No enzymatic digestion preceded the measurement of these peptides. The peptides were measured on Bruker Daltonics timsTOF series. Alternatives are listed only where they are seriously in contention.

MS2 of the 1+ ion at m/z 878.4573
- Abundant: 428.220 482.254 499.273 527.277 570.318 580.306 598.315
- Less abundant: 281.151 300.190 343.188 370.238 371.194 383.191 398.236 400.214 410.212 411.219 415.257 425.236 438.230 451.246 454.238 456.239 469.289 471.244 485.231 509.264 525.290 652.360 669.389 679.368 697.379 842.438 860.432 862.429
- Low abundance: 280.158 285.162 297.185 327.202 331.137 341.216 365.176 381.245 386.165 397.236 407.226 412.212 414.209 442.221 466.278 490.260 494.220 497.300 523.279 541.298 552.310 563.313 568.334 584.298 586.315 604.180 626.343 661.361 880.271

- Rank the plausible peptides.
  {"AEGLGVAVY": "95%"}

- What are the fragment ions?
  {"598.315": "b7", "428.220": "b5", "570.318": "a7", "580.306": "b7-H2O", "527.277": "b6", "509.264": "b6-H2O", "697.379": "b8", "860.432": "precursor-H2O", "669.389": "a8", "679.368": "b8-H2O", "371.194": "b4", "400.214": "a5", "410.212": "b5-H2O", "451.246": "y4", "281.151": "y2", "327.202": "internal-GLGV", "341.216": "internal-LGVA"}

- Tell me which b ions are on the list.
  b4, b5, b6, b7 and b8.

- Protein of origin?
  Major facilitator superfamily domain-containing protein 12 (MFSD12, Q6NUT3), residues 361 to 369.